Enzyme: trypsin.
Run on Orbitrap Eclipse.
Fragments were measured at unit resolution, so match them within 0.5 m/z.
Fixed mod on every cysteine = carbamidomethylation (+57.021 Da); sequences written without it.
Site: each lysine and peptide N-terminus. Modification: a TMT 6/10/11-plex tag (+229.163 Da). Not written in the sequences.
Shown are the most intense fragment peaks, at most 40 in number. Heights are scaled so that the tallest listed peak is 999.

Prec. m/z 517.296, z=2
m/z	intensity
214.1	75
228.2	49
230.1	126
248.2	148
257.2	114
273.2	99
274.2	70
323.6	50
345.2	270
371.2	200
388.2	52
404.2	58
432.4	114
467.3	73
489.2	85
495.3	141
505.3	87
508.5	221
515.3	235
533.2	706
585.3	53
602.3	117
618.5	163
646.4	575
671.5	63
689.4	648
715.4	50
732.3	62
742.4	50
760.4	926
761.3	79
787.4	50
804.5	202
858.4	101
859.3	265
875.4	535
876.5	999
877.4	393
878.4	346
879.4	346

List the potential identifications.
DSTINVR (99%)

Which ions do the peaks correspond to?
- 257.2: y2-NH3
- 345.2: b1
- 371.2: y3-NH3
- 388.2: y3
- 404.2: a2
- 432.4: b2
- 505.3: a3
- 508.5: parent-H2O 2+
- 515.3: b3-H2O
- 533.2: b3
- 585.3: y5-NH3
- 602.3: y5
- 646.4: b4
- 671.5: y6-H2O
- 689.4: y6
- 742.4: b5-H2O
- 760.4: b5
- 761.3: b5 M+1
- 859.3: b6

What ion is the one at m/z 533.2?
That's b3 at m/z 533.2, in other words the first 3 residues (DST), charge 1+.

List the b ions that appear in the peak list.
b1, b2, b3, b4, b5 and b6.

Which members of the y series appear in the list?
y3, y5 and y6.